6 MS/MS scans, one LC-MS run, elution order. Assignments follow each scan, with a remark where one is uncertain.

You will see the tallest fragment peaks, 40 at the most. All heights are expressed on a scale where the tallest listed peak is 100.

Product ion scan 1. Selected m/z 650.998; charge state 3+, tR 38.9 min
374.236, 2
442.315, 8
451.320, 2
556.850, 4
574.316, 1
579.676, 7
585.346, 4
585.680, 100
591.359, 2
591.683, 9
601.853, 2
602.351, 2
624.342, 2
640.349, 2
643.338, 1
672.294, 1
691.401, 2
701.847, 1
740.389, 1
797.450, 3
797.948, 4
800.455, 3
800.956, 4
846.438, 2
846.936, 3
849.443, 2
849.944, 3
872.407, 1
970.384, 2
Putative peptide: (tmtpro)-S(ph)AES(ph)NDK(tmtpro)K(tmtpro) - secure, 99%
Order not shown by the fragments: A2-E3, N5-D6
Labelled peaks: 442.315 = y_2^2, 451.320 = y_1, 556.850 = y_4^2, 574.316 = b_3-H3PO4, 591.359 = y_5-H3PO4^2, 640.349 = y_5^2, 672.294 = b_3, 691.401 = y_7-H3PO4^2, 701.847 = b_7-H3PO4^2, 740.389 = y_7^2, 970.384 = b_6-H3PO4

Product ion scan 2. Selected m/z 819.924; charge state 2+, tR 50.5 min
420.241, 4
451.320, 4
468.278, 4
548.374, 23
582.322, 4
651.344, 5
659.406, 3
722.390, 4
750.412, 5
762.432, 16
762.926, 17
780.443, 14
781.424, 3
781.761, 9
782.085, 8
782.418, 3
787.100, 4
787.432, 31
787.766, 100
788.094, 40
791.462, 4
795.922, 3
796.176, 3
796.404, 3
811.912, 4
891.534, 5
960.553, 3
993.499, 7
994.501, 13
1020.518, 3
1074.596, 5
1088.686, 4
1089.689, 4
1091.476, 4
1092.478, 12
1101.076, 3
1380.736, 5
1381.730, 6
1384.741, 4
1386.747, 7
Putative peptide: (tmtpro)-YNS(ph)VNEPK(tmtpro) - secure, 99%
Order not shown by the fragments: S3-V4, N5-E6
Labelled peaks: 451.320 = y_1, 468.278 = b_1, 548.374 = y_2, 582.322 = b_2, 651.344 = b_3-H3PO4, 659.406 = y_3-H2O, 750.412 = b_4-H3PO4, 791.462 = y_4, 993.499 = b_6-H3PO4, 1091.476 = b_6

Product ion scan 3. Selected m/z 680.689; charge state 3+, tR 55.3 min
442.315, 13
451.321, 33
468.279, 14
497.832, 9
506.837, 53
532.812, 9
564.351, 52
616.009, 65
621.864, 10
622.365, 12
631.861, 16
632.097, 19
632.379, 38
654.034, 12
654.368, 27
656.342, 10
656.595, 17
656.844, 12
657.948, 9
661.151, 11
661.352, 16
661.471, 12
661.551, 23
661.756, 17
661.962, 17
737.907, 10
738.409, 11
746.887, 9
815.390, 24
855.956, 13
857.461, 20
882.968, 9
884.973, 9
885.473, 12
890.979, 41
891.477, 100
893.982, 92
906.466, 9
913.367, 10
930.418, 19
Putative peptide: (tmtpro)-YYS(ph)DDEK(tmtpro)K(tmtpro) - secure, 99%
Order not shown by the fragments: Y2-S3
Labelled peaks: 442.315 = y_2^2, 451.321 = y_1, 468.279 = b_1, 497.832 = y_3-H2O^2, 506.837 = y_3^2, 564.351 = y_4^2, 621.864 = y_5^2, 622.365 = y_5^2 M+1, 737.907 = y_7-H3PO4^2, 738.409 = y_7-H3PO4^2 M+1, 815.390 = b_4-H3PO4, 913.367 = b_4, 930.418 = b_5-H3PO4

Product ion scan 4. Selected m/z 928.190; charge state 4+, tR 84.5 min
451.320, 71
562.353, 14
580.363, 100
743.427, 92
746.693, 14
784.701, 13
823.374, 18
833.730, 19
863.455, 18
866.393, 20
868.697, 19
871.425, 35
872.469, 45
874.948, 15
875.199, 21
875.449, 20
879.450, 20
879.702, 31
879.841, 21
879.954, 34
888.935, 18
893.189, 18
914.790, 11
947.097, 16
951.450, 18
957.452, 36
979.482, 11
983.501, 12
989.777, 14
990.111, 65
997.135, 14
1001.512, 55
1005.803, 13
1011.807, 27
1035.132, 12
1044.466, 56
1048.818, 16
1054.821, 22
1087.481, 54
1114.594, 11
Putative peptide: (tmtpro)-K(tmtpro)K(tmtpro)TS(ph)C(cam)S(ph)ENNDDDEIEEYEK(tmtpro) - uncertain, 45%; or (tmtpro)-K(tmtpro)K(tmtpro)T(ph)SC(cam)S(ph)ENNDDDEIEEYEK(tmtpro) - outside chance, 20%; or (tmtpro)-K(tmtpro)K(tmtpro)T(ph)S(ph)C(cam)SENNDDDEIEEYEK(tmtpro) - outside chance, 20%
These differ only in where the modification sits.
Labelled peaks under the best match: 451.320 = y_1, 562.353 = y_2-H2O, 580.363 = y_2, 743.427 = y_3, 784.701 = b_11^3, 872.469 = y_4, 983.501 = y_5-H2O, 989.777 = b_16^3, 1001.512 = y_5, 1114.594 = y_6

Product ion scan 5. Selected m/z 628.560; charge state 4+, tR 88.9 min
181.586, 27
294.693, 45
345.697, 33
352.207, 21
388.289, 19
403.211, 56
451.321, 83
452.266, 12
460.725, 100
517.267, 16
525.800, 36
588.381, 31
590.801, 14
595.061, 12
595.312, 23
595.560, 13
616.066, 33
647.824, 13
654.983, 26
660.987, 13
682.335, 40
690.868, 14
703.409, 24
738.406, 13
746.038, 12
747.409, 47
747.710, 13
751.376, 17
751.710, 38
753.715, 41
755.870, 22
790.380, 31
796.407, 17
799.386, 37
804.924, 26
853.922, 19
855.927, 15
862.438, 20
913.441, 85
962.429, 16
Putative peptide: (tmtpro)-RNDDDIFNS(ph)FSIDHK(tmtpro) - secure, 98%
Order not shown by the fragments: R1-D3, S11-I12
Labelled peaks: 294.693 = y_2^2, 345.697 = b_3^2, 352.207 = y_3^2, 403.211 = b_4^2, 451.321 = y_1, 452.266 = y_5^2, 460.725 = b_5^2, 517.267 = b_6^2, 525.800 = y_6^2, 588.381 = y_2, 590.801 = b_7^2, 647.824 = b_8^2, 682.335 = b_9-H3PO4^2, 690.868 = y_9-H3PO4^2, 703.409 = y_3, 747.409 = y_10-H3PO4^2, 755.870 = b_10-H3PO4^2, 799.386 = b_11-H3PO4^2, 804.924 = y_11-H3PO4^2, 855.927 = b_12-H3PO4^2, 862.438 = y_12-H3PO4^2, 913.441 = b_13-H3PO4^2, 962.429 = b_13^2

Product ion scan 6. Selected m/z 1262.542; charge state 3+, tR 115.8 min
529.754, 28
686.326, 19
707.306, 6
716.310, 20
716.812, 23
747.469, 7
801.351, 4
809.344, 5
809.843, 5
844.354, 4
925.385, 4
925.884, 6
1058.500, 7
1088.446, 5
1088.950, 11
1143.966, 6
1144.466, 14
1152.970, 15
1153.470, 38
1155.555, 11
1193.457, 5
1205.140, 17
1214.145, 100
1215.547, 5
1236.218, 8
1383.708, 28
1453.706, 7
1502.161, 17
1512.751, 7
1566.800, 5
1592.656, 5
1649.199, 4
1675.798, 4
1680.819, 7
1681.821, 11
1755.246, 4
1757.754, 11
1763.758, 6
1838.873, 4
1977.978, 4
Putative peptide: (tmtpro)-SLSSTFNNIDEYYYS(ph)ADEEDTRDNSFYR - probable, 90%
Order not shown by the fragments: S1-D10, Y14-S15, A16-D17, E18-D20, T21-R22, N24-R28
Labelled peaks: 529.754 = y_8^2, 686.326 = y_5, 707.306 = y_11-H2O^2, 716.310 = y_11^2, 716.812 = y_11^2 M+1, 801.351 = y_6, 809.344 = y_13^2, 809.843 = y_13^2 M+1, 925.385 = y_15-H3PO4^2, 925.884 = y_15-H3PO4^2 M+1, 1058.500 = y_8, 1088.446 = y_17-H3PO4^2, 1088.950 = y_17-H3PO4^2 M+1, 1152.970 = y_18-H3PO4^2, 1153.470 = y_18-H3PO4^2 M+1, 1383.708 = b_10, 1512.751 = b_11, 1838.873 = b_13

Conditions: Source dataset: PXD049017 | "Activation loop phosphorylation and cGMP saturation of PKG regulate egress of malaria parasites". The sample is from Plasmodium falciparum 3D7. The study examines how stimulation loop phosphorylation (T695) and cGMP binding regulate the Plasmodium falciparum cGMP-dependent protein kinase PKG during egress. Schizonts from a PKG-GFP control line and rapamycin-treated T695A and T695E mutant lines were synchronised with compound 2, released for 15 minutes, and profiled by TMTpro 18-plex phosphoproteomics. All conditions are mixed in each run. Recorded for this sample: strain: 3D7; material: schizonts; treatment: compound 2 for 2 h then washout for 15 min; extract: phosphopeptides (SMOAC TiO2 and Fe-NTA), high pH reversed-phase fraction; tmt mix: PKG-GFP control, pkg T695A and pkg T695E lines (rapamycin treated), 3 biological x 2 technical replicates; fraction: 4. Enzyme: trypsin. Fragmentation by CID; spectra measured on Orbitrap Eclipse.